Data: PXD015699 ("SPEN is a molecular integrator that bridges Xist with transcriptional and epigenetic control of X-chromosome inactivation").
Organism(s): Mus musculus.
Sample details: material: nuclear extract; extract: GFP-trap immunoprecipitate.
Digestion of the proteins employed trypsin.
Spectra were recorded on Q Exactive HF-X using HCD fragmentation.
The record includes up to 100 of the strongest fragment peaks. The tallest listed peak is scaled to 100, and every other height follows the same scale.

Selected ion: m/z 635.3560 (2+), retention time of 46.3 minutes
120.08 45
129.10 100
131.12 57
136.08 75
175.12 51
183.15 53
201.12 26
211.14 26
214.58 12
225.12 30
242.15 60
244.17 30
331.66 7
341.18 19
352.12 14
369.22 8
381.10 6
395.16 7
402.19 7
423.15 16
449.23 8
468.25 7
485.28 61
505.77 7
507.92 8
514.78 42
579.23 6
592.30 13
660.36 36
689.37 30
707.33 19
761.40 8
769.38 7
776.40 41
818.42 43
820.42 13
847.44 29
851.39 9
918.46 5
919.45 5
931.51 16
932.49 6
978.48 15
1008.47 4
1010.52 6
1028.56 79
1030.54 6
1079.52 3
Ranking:
  LQPLGTPSSLEK [90%]
Mods: none; Elemental formula: C56H96N14O19; Monoisotopic mass: 1268.6976 Da; Share of listed intensity explained: 34%; Bonds covered: 4 of 11; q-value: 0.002; Protein: Proline-rich protein 14 (Prr14, Q7TPN9); Protein positions: 35-46; Taxon: Mus musculus; Order not shown by the fragments: L1-Q2, G5-T6, P7-K12
Marked peaks: y1-H2O = 129.10 | b2-NH3 = 225.12 | b2 = 242.15 | y10++ = 514.78 | y6 = 660.36 | y8 = 818.42 | y9 = 931.51 | y10 = 1028.56